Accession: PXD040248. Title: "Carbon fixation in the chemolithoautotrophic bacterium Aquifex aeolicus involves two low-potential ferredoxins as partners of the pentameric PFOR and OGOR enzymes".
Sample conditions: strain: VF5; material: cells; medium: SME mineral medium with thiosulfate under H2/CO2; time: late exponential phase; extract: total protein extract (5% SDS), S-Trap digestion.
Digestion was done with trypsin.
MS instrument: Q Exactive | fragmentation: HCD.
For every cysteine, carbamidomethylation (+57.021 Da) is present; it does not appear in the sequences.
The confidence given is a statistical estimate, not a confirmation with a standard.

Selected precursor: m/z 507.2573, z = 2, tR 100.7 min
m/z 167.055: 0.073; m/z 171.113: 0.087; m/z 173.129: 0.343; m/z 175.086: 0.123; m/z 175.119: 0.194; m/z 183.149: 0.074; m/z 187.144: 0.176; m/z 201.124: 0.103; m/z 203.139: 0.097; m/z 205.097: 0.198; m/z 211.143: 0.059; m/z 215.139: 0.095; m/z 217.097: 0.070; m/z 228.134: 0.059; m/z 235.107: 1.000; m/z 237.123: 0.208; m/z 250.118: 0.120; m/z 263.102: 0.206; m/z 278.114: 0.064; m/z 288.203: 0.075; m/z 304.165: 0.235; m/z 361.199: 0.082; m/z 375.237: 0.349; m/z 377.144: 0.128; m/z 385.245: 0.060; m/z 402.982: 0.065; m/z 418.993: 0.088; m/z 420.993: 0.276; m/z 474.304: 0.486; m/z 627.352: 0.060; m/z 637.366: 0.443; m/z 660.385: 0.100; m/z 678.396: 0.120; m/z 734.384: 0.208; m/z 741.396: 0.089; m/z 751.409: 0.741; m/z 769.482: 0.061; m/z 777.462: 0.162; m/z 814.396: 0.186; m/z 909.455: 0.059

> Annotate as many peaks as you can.
175.119 (y1+ +R), 288.203 (y2+ +L), 375.237 (y3+ +S), 474.304 (y4+ +V), 637.366 (y5+ +Y), 751.409 (y6+ +N), 263.102 (b2+ +DF), 377.144 (b3+ +N), 734.384 (y6-NH3+), 235.107 (a2+), 173.129 (int. SL-CO), 201.124 (int. SL), 250.118 (int. NY-CO), 278.114 (int. NY)

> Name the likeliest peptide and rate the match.
DFNYVSLR (prob. 99%)